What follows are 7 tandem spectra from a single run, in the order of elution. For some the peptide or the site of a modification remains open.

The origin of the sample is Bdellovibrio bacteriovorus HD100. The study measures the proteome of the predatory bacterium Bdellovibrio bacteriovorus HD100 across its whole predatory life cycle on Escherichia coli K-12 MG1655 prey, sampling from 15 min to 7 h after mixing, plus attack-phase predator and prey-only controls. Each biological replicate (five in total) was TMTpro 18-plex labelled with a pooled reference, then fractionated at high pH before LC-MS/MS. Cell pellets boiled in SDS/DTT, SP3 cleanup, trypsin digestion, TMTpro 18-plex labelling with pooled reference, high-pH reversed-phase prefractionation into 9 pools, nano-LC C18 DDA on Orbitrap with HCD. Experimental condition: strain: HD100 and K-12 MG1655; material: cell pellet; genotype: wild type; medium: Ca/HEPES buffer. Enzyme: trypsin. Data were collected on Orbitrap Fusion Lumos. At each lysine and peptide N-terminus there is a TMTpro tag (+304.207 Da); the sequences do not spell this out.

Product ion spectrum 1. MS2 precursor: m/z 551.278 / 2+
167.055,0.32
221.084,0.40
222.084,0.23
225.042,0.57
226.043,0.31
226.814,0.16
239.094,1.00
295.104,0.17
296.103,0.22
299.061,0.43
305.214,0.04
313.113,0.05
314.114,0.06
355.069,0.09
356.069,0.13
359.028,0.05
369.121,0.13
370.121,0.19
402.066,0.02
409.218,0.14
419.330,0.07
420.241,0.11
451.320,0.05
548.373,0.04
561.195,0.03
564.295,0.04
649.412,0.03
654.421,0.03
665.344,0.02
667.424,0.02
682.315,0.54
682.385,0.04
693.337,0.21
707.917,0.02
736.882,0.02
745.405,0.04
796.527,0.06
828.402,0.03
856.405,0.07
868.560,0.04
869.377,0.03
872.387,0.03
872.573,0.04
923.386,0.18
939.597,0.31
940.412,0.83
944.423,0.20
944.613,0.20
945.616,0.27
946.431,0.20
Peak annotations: none made
Leading candidate: no reliable match

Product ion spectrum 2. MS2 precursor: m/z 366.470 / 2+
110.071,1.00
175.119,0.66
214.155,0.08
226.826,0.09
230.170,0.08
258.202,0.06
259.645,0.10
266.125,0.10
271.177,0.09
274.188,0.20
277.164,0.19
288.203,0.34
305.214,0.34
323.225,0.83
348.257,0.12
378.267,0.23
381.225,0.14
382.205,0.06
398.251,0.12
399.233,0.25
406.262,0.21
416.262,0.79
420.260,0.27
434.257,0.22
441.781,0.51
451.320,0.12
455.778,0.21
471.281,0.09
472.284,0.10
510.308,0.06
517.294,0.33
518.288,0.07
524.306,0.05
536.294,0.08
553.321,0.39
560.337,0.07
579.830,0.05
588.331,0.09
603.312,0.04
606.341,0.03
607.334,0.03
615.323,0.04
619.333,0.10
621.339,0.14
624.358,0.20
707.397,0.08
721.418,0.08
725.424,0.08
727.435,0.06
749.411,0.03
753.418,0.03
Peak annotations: none made
Leading candidate: unknown

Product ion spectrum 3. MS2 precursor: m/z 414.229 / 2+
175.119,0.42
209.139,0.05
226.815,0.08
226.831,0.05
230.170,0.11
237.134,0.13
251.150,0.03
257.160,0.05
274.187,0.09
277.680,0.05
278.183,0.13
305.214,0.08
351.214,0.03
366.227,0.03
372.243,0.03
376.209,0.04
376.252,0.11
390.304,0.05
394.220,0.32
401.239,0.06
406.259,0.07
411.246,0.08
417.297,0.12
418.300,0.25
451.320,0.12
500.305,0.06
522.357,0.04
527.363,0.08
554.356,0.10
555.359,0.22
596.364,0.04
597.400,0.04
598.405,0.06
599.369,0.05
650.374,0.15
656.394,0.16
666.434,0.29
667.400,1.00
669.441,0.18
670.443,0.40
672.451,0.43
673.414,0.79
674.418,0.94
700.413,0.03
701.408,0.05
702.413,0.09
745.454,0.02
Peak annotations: none made
Leading candidate: unknown

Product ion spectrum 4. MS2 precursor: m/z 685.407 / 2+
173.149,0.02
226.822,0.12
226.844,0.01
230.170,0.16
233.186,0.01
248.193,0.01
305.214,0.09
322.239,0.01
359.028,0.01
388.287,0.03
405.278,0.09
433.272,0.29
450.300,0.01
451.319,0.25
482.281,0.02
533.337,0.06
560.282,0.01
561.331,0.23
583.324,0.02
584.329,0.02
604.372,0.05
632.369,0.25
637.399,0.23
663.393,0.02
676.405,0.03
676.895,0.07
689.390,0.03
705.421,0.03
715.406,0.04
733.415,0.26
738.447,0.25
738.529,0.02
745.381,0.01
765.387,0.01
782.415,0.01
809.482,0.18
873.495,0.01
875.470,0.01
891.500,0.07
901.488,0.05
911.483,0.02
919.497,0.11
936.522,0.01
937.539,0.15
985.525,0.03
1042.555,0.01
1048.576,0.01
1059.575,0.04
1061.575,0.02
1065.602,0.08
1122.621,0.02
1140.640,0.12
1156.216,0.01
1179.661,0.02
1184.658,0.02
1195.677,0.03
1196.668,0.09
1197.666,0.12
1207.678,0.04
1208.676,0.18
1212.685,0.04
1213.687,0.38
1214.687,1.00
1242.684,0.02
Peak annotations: none made
Leading candidate: no confident match

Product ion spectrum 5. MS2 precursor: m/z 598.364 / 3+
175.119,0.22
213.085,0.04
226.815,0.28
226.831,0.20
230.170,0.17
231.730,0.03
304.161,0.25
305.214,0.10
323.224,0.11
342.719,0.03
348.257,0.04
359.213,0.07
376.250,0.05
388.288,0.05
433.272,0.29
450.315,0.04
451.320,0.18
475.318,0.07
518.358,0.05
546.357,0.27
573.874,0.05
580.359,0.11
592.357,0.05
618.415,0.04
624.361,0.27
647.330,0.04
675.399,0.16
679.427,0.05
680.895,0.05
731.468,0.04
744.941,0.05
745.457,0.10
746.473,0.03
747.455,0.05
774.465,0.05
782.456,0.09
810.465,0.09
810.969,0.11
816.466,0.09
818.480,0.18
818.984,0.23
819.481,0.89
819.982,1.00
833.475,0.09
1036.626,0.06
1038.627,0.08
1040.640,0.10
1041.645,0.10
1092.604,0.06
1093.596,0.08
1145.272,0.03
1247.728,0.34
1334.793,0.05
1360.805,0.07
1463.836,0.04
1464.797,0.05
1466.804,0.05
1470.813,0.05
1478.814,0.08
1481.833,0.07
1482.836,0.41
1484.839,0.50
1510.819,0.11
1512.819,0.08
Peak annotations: 175.119 y1 +R; 304.161 y2 +E; 647.330 y5 +TLE; 1247.728 y8 +PAK; 624.361 y8^2; 1360.805 y9 +I; 433.272 b1 +Q; 546.357 b2 +I; 573.874 b5^2 +PAK; 745.457 b8^2 +TLE; 518.358 a2; 592.357 precursor-H2O^3; 305.214 tag ion
Leading candidate: QIPAKTLEER
Match probability: 65%
Other possibilities: nothing close

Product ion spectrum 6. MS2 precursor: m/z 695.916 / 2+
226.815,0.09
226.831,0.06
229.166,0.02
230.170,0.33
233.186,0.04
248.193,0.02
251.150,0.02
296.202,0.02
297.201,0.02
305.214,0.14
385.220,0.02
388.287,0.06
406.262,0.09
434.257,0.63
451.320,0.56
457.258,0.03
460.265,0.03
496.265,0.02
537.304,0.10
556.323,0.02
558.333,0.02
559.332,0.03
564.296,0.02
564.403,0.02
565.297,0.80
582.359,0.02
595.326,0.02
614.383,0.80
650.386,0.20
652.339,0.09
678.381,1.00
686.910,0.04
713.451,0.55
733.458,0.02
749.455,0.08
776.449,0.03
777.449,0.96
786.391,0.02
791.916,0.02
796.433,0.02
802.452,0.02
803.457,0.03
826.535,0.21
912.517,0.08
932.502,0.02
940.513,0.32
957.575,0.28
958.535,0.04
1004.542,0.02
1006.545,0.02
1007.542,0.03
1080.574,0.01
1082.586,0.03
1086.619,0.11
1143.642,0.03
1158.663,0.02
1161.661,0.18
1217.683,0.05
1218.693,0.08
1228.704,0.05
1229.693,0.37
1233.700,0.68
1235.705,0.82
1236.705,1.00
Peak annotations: none made
Leading candidate: unassigned

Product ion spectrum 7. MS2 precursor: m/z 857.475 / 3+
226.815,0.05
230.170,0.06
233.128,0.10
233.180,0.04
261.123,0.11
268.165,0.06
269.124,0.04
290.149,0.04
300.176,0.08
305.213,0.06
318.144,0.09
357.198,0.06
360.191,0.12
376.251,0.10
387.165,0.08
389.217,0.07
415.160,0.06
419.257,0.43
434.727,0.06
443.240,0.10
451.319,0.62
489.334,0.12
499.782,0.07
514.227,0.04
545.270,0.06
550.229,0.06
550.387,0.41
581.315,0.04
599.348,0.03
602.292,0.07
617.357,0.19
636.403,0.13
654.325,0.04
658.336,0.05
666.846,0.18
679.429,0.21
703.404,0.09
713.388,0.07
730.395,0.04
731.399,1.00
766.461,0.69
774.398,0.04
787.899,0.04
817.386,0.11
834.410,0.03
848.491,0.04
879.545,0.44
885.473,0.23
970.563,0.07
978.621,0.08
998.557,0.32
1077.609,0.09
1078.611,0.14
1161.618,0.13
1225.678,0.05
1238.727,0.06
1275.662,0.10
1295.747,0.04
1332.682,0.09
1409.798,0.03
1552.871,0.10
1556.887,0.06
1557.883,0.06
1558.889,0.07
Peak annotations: 451.319 y1 +K; 550.387 y2 +V; 679.429 y3 +E; 766.461 y4 +S; 879.545 y5 +I; 978.621 y6 +V; 1238.727 y8 +PY; 1295.747 y9 +G; 1409.798 y10 +N; 419.257 b1 +N; 617.357 b3 +PT; 731.399 b4 +N; 885.473 b6 +PG; 998.557 b7 +L; 1161.618 b8 +Y; 1275.662 b9 +N; 1332.682 b10 +G; 599.348 b3-H2O; 713.388 b4-H2O; 703.404 a4; 970.563 a7; 233.128 PY-CO internal; 261.123 PY internal; 268.165 PGL internal; 269.124 NPG internal; 318.144 GPY internal; 360.191 PYV internal; 545.270 PGLYN internal; 602.292 PGLYNG internal; 305.213 tag ion
Leading candidate: NPTNPGLYNGPYVISEVK
Match probability: 98%
Other possibilities: nothing close
Monoisotopic mass: 2569.4037 Da
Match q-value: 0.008